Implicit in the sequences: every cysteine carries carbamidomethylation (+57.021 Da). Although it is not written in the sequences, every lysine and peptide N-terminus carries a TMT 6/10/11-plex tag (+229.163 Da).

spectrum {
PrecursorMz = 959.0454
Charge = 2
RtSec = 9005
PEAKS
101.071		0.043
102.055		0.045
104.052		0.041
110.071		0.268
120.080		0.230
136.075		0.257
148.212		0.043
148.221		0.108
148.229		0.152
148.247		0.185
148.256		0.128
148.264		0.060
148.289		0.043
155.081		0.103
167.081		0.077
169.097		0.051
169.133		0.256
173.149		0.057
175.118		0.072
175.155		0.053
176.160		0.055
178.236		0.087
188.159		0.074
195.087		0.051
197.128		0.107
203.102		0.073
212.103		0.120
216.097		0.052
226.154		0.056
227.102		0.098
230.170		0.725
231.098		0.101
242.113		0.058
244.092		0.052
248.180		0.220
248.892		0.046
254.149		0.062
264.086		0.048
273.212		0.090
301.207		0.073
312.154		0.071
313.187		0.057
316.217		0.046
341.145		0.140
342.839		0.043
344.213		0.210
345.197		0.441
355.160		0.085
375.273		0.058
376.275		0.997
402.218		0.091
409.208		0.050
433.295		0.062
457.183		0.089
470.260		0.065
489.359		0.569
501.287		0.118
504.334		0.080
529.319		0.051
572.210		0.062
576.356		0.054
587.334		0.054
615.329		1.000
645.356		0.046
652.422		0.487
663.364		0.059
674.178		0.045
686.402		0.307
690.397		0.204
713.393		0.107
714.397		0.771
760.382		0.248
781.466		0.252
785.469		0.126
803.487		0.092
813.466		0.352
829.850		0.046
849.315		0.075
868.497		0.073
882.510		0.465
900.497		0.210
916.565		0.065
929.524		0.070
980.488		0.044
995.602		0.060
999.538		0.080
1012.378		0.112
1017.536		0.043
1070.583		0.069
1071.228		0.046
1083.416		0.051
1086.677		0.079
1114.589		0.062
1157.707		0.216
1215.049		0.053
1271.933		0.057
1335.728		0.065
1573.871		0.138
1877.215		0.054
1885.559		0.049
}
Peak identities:
imm. E: 102.055
imm. F: 120.080
intact tag: 230.170
internal GN[Deamidated]A: 244.092
a(1)+: 316.217
b(1)+: 344.213
y(1)+: 376.275
y(2)+: 433.295
y(3)+: 504.334
b(4)+: 645.356
y(5)+: 690.397
b(5)+: 760.382
y(6)-H2O+: 785.469
y(6)+: 803.487
y(7)+: 916.565
y(9)+: 1086.677
y(10)+: 1157.707
y(14)+: 1573.871
Possible sequences:
* NPFGN[Deamidated]AGLLLGEAGK [0.98]
Modified residues: deamidation on N5; Formula: C81[13C]8H143N19[15N]2O25; Precursor mass error: -0.6 ppm; Matched intensity: 25%; Bonds covered: 10 of 14; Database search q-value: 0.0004; Protein: Very long-chain specific acyl-CoA dehydrogenase, mitochondrial (ACADVL, A0ABI7XNW4); Taxon: Felis catus; Order not shown by the fragments: P2-G4, G7-L8, G11-E12

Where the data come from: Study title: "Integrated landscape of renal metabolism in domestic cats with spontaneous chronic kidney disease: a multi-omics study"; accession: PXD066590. The analysed material came from Felis catus. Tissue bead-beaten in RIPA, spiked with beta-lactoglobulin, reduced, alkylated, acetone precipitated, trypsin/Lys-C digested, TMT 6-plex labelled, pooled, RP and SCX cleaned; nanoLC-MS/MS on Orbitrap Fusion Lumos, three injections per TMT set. Sample conditions: material: kidney cortex. Proteins were proteolysed with trypsin. The mass spectrometer was Orbitrap Fusion Lumos.